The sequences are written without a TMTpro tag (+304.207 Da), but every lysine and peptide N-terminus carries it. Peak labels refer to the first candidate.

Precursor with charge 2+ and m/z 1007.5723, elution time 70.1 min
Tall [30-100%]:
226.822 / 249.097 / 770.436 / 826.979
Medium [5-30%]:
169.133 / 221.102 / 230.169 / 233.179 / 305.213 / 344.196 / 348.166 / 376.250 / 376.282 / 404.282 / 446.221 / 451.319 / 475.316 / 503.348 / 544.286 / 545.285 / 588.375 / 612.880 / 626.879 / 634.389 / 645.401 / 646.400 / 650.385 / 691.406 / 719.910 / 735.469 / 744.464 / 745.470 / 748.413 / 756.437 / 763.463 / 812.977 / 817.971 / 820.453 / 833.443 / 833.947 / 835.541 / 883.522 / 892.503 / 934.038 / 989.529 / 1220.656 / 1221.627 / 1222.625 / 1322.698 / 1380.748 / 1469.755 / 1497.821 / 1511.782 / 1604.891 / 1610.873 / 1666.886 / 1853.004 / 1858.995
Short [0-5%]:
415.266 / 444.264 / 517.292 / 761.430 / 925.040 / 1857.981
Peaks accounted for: y10 at 1380.748, y11 +M at 1511.782, y12 +V at 1610.873, b1 +V at 404.282, b2 +V at 503.348, b3 +M at 634.389, b4 +G at 691.406, b5 +E at 820.453, b6^2 +K at 626.879, b8^2 +EG at 719.910, b9^2 +T at 770.436, b10^2 +L at 826.979, b11^2 +I at 883.522, b12^2 +T at 934.038, b9-H2O^2 at 761.430, b10-H2O^2 at 817.971, b12-H2O^2 at 925.040, a1 at 376.282, int. GEKE at 748.413, cleaved tag at 305.213
Rank 1: VVMGEKEGTLITE
Estimated probability: 99%
Modifications: only the fixed ones
Chemical formula: C76[13C]14H154N16[15N]4O28S
Monoisotopic mass: 2013.1313 Da
Mass error: -0.6 ppm
Explained intensity: 32%
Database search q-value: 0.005

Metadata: Enzyme: trypsin. Instrument = Orbitrap Fusion Lumos.